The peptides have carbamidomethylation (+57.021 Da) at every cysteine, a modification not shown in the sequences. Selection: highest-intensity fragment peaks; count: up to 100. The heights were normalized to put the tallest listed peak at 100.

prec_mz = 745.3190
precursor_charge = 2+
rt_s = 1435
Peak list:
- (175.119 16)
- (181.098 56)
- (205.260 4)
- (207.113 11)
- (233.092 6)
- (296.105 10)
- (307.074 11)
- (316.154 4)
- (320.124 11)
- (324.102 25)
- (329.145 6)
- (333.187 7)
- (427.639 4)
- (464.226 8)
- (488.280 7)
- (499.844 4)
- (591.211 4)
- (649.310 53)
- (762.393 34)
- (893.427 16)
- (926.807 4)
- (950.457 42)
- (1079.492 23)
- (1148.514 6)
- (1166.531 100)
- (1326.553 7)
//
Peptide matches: {"YCSEGMIGQMSAR": "99%"}
Mods: only the fixed ones
Formula: C59H96N18O21S3
Theoretical neutral mass: 1488.6160 Da
Precursor error: +5.0 ppm
Explained intensity: 73%
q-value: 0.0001
Observed mass: 1488.623 Da
Stretches of unproven order: G8-Q9, S11-A12
Annotation: y1 = 175.119; a2 = 296.105; y6-18^2 = 316.154; b2 = 324.102; y3 = 333.187; y4 = 464.226; y6 = 649.310; y7 = 762.393; y8 = 893.427; y9 = 950.457; y10 = 1079.492; y11-18 = 1148.514; y11 = 1166.531; y12 = 1326.553

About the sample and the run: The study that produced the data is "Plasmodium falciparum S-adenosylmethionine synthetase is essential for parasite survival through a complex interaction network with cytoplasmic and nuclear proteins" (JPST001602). Sample details: organism: Plasmodium falciparum; strain: NF54; extract: streptavidin pull-down of biotinylated proteins; method: nanoLC-MS/MS Orbitrap Exploris 480 DDA positive mode. Digestion protease: trypsin. How were the ions fragmented? By HCD.